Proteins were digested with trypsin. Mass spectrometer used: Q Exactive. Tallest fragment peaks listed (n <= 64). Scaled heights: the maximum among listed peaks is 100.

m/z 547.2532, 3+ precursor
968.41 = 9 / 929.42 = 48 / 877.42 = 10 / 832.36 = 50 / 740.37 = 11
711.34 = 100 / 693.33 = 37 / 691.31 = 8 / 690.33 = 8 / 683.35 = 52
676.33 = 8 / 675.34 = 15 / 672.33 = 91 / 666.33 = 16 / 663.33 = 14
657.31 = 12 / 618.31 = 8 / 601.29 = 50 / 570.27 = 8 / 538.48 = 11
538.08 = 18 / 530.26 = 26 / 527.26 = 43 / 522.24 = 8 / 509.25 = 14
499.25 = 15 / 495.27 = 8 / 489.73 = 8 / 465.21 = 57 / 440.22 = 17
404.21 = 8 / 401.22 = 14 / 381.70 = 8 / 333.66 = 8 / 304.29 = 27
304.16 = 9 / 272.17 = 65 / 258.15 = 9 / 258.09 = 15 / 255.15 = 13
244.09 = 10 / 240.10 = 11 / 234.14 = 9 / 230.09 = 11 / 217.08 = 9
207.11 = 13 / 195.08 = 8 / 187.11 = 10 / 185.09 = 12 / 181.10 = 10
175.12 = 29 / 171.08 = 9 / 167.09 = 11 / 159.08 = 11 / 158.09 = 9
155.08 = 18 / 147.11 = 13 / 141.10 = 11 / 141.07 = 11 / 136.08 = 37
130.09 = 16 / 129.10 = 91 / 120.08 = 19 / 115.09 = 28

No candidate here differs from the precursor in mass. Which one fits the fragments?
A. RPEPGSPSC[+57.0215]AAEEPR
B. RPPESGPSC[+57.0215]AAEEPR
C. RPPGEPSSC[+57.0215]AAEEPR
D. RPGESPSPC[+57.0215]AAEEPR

(D)
In terms of matched b and y ions, the counts are 8 for A, 8 for B, 8 for C and 12 for D.

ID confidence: almost certain, 99%
Peak labels: b7 (711.34); y6 (672.33); y2 (272.17); y8++ (465.21); a7 (683.35); y7 (832.36); y5 (601.29); y8 (929.42); b5 (527.26); b7-H2O (693.33); y1 (175.12); y4 (530.26); int. PG (155.08); b4 (440.22); int. PC[+57.0215] (258.09); b5-H2O (509.25); y3 (401.22); y2-NH3 (255.15); int. SP (185.09); int. PC[+57.0215]-CO (230.09); y1-NH3 (158.09); int. ES (217.08)